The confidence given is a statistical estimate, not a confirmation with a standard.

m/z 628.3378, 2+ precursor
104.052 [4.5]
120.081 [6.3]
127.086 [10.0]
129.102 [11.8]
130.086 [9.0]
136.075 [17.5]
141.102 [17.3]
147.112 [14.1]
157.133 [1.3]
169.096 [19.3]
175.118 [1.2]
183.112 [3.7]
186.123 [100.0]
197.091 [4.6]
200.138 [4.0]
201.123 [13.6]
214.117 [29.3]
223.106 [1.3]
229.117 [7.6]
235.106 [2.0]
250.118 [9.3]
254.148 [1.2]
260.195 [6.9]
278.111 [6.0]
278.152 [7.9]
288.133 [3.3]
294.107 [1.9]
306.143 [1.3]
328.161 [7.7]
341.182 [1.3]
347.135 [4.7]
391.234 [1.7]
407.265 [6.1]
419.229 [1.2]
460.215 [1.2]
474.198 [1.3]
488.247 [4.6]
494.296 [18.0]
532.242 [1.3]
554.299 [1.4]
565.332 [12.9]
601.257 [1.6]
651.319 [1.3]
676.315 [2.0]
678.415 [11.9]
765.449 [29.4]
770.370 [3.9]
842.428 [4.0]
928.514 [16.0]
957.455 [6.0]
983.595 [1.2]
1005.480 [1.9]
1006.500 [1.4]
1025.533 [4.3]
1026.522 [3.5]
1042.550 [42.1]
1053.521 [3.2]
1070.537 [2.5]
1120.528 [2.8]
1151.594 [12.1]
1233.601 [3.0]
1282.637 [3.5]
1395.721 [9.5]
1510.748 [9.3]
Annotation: 120.081 immonium F, 129.102 y1-18, 130.086 y1-17, 136.075 immonium Y, 147.112 y1, 183.112 SL-18 internal, 186.123 a2, 197.091 b2-17, 201.123 SL internal, 214.117 b2, 235.106 SF internal, 250.118 NY-28 internal, 260.195 y2, 278.111 NY internal, 288.133 ASF-18 internal, 306.143 ASF internal, 328.161 b3, 407.265 y3, 419.229 LASF internal, 474.198 b4-17, 494.296 y4, 565.332 y5, 678.415 y6, 765.449 y7, 928.514 y8, 1025.533 y9-17, 1042.550 y9
Best match: NVNYSLASFLK
Estimated confidence: very high
Modifications: none; Bond coverage: 9 of 10; Protein match: Dedicator of cytokinesis protein 11 (DOCK11, Q5JSL3); Observed mass: 1254.661 Da; Order not fixed by the main ion series: N1-V2

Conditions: In terms of species, the sample is from Homo sapiens. Recorded for this sample: strain: peripheral blood mononuclear cells; material: whole cell lysate; extract: affinity pull-down on immobilised UNC0965 (biotinylated UNC0638). The proteins had been digested by trypsin. Mass spectrometer: Q Exactive. These are deconvoluted peaks, so an ion of higher charge, the precursor included, can appear at its 1+ m/z.